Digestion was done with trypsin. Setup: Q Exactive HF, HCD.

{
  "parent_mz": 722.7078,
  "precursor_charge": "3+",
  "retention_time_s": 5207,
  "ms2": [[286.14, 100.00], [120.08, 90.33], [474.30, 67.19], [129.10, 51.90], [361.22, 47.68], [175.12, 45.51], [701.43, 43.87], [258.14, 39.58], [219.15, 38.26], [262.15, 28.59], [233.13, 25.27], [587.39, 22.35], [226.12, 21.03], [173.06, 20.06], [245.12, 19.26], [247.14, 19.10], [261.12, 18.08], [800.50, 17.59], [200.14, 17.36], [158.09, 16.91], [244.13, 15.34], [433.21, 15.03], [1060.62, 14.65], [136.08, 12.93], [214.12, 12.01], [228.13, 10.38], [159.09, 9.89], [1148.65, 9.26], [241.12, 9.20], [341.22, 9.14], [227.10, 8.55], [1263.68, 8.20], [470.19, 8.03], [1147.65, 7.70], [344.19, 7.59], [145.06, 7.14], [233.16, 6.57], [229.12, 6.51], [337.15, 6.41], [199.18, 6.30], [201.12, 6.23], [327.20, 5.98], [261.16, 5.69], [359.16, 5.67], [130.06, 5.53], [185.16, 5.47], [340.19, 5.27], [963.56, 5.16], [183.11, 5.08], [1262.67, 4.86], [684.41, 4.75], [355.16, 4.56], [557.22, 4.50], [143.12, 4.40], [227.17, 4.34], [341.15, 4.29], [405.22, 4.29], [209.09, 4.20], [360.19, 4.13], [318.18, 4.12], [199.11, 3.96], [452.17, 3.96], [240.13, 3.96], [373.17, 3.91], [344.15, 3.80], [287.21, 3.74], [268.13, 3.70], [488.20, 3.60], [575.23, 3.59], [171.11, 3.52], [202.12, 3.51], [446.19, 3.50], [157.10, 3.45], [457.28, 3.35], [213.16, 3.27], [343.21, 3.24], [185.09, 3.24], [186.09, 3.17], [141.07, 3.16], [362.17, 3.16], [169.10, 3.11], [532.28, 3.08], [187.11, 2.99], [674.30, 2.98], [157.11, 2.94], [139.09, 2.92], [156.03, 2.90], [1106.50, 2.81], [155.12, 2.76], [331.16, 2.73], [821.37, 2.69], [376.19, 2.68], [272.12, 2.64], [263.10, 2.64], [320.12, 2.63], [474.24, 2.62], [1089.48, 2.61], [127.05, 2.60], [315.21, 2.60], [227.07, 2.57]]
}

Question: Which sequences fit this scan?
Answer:
- DGLFVEDKDSPYVNLIVSR (99%)

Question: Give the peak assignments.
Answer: immonium F = 120.08; immonium Y = 136.08; internal GL-CO = 143.12; a2 = 145.06; internal SP-CO = 157.10; y1-H2O = 157.11; y1-NH3 = 158.09; internal VS-H2O = 169.10; internal GL = 171.11; b2 = 173.06; y1 = 175.12; internal SP = 185.09; internal IV-CO = 185.16; internal VS = 187.11; internal LI-CO = 199.18; internal NL-CO = 200.14; internal VE-CO = 201.12; internal IV = 213.16; internal VN = 214.12; internal FV-CO = 219.15; internal LI = 227.17; internal NL = 228.13; internal VE = 229.12; internal PY-CO = 233.13; internal LF-CO = 233.16; internal DK = 244.13; y2-NH3 = 245.12; internal FV = 247.14; a3 = 258.14; internal PY = 261.12; internal LF = 261.16; y2 = 262.15; b3-H2O = 268.13; b3 = 286.14; internal GLF = 318.18; internal VNL = 327.20; internal KDS = 331.16; internal NLI = 341.22; y3-H2O = 343.21; internal VED = 344.15; y3-NH3 = 344.19; internal EDK-H2O = 355.16; internal DKD = 359.16; internal PYV = 360.19; y3 = 361.22; internal EDK = 373.17; internal FVE = 376.19; a4 = 405.22; b4 = 433.21; internal DKDS = 446.19; y4-NH3 = 457.28; y4 = 474.30; internal EDKD = 488.20; b5 = 532.28; y5 = 587.39; y6 = 701.43; y7 = 800.50; y8 = 963.56; y9 = 1060.62; b10-NH3 = 1089.48; b10 = 1106.50; y10 = 1147.65; y10 M+1 = 1148.65; y11 = 1262.67

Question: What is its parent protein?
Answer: Lipoprotein (metQ, A0ABT7Q4K1, Aeromonas bestiarum), residues 211 to 229.

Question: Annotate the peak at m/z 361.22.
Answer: Ion y3 is the peak at m/z 361.22: the last 3 residues (VSR), charge 1+.

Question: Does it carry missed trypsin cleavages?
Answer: 1, namely after K8.